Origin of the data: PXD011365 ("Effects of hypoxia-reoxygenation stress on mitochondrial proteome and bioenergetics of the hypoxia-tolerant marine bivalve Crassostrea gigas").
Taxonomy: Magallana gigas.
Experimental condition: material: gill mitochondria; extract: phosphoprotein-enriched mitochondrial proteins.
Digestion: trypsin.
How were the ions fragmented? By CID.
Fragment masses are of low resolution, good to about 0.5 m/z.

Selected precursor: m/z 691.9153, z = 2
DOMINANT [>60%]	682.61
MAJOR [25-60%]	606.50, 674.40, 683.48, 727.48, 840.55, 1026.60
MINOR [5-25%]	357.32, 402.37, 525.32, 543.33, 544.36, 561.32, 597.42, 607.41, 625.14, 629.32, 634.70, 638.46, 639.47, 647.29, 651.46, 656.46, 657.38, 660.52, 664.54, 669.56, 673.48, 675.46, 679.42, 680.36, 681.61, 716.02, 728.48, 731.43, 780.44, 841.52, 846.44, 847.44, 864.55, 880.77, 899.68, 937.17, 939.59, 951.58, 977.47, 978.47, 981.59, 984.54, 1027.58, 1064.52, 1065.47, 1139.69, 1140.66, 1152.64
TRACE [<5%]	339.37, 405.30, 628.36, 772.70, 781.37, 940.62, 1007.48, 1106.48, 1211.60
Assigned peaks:
m/z 402.37: y4
m/z 727.48: y7 +PLD
m/z 840.55: y8 +L
m/z 939.59: y9 +V
m/z 1026.60: y10 +S
m/z 1139.69: y11 +L
m/z 634.70: y12^2 +K
m/z 357.32: b3 +DKL
m/z 543.33: b5 +SV
m/z 656.46: b6 +L
m/z 981.59: b9 +PLD
m/z 561.32: y11-18^2
m/z 525.32: b5-18
m/z 638.46: b6-18
m/z 682.61: parent-18^2
m/z 544.36: b5 M+1
m/z 657.38: b6 M+1
m/z 728.48: y7 M+1
m/z 841.52: y8 M+1
m/z 940.62: y9 M+1
m/z 1027.58: y10 M+1
m/z 1140.66: y11 M+1
Peptide call: DKLSVLPLDAAIK (prob. 99%)
Chemical formula: C63H111N15O19 | Theoretical neutral mass: 1381.8181 Da | Precursor error: -1.5 ppm | Cleavages seen: 7 of 12 | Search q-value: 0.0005 | Observed mass: 1381.816 Da | Order not shown by the fragments: P7-D9, A10-K13